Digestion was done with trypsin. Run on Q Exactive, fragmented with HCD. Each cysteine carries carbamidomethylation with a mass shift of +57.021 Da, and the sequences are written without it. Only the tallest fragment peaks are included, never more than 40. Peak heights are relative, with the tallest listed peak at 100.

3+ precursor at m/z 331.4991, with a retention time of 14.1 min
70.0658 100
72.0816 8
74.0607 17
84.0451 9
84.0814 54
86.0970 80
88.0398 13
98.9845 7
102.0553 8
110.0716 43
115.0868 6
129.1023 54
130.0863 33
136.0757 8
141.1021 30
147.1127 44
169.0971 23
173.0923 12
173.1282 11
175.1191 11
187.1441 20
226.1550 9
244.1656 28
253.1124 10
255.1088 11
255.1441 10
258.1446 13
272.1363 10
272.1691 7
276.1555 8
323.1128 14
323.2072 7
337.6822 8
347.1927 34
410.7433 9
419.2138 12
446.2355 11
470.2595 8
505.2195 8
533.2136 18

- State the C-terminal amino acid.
  K (lysine).

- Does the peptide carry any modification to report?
  None to report.

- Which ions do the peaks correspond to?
  147.1127 y1 | 74.0607 y1^2+ | 276.1555 y2 | 347.1927 y3 | 272.1363 b2 | 533.2136 b4 | 129.1023 y1-18 | 130.0863 y1-17 | 258.1446 y2-18 | 255.1088 b2-17 | 88.0398 a1 | 505.2195 a4 | 84.0451 imm(E-18) | 84.0814 imm(K-17) | 86.0970 imm(L/I) | 102.0553 imm(E)

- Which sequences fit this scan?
  #1 DRCTLAEK 99%

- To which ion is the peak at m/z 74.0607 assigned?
  m/z 74.0607 is due to y1^2+, that is, the last residue (K), charge 2+.

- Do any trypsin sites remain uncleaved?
  After R2; 1 in total.